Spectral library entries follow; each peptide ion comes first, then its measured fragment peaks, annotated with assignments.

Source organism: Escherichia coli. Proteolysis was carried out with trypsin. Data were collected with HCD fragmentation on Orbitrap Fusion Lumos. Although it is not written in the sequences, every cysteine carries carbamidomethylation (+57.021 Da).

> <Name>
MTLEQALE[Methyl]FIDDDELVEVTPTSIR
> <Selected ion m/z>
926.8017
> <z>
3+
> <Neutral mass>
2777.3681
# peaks
175.119 | 171 y1; 178.285 | 421; 178.290 | 529; 215.140 | 114; 229.119 | 137
231.098 | 113; 244.094 | 197; 276.156 | 111; 389.240 | 112; 435.237 | 151
475.133 | 176 DDDE internal; 536.285 | 107; 573.337 | 857 y5; 626.318 | 126; 658.354 | 976
667.332 | 185; 674.321 | 162 b6; 674.386 | 725 y6; 692.874 | 109; 700.338 | 183
706.345 | 265; 741.905 | 130; 742.407 | 280; 771.438 | 195; 773.454 | 540 y7
787.404 | 190 b7; 809.882 | 138; 819.432 | 119; 821.422 | 343; 832.878 | 107
842.474 | 169; 889.420 | 149; 902.497 | 999 y8; 909.424 | 135; 917.429 | 119
920.814 | 304; 929.507 | 156; 930.462 | 265 b8; 938.951 | 126; 982.503 | 236
994.981 | 132; 995.486 | 192; 999.505 | 108; 1001.566 | 470 y9; 1009.486 | 114
1016.996 | 115; 1044.538 | 253; 1077.528 | 216 b9; 1085.606 | 125; 1090.028 | 272
1104.034 | 118; 1115.595 | 110; 1144.578 | 116; 1145.567 | 118; 1146.567 | 218
1164.547 | 291; 1190.088 | 157; 1190.610 | 184 b10; 1255.110 | 172; 1275.614 | 108
1277.634 | 377; 1389.654 | 165; 1434.728 | 125; 1664.743 | 183 b14
Posterior probability: 0.90